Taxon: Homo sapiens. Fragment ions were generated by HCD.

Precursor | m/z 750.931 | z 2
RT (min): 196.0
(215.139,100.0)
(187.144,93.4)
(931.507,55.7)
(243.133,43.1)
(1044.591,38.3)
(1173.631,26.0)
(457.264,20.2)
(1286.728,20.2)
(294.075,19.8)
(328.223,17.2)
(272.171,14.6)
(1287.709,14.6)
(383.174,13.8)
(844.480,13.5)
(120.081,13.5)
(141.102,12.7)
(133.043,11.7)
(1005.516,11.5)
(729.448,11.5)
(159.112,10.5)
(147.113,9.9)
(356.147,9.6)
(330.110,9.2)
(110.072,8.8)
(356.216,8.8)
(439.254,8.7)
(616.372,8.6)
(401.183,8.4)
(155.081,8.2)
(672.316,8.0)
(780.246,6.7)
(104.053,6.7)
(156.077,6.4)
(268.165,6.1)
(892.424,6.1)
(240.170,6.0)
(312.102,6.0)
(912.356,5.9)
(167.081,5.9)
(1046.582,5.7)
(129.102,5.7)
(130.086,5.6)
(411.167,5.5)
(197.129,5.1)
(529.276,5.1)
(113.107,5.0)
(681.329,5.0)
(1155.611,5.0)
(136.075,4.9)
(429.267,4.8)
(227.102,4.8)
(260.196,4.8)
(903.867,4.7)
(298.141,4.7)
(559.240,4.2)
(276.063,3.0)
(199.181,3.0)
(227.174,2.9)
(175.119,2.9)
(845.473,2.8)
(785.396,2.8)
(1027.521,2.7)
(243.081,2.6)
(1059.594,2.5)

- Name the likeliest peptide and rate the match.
  TLLEISDLNELLK [confident, 99%]

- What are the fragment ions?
  b2 = 215.139, a2 = 187.144, y8 = 931.507, LE internal = 243.133, y9 = 1044.591, y10 = 1173.631, b4 = 457.264, y11 = 1286.728, b3 = 328.223, y7 = 844.480, y6 = 729.448, y1 = 147.113, LLE internal = 356.216, b4-H2O = 439.254, y1-H2O = 129.102, y1-NH3 = 130.086, b2-H2O = 197.129, a4 = 429.267, y2 = 260.196, LL-CO internal = 199.181, LL internal = 227.174

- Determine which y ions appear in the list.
  y1, y2, y6, y7, y8, y9, y10 and y11.

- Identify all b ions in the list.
  b2, b3 and b4.

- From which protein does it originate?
  Large ribosomal subunit protein bL12m (MRPL12, P52815), residues 75 to 87.

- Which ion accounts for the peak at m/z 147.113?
  Ion y1 is the peak at m/z 147.113: the last residue (K), charge 1+.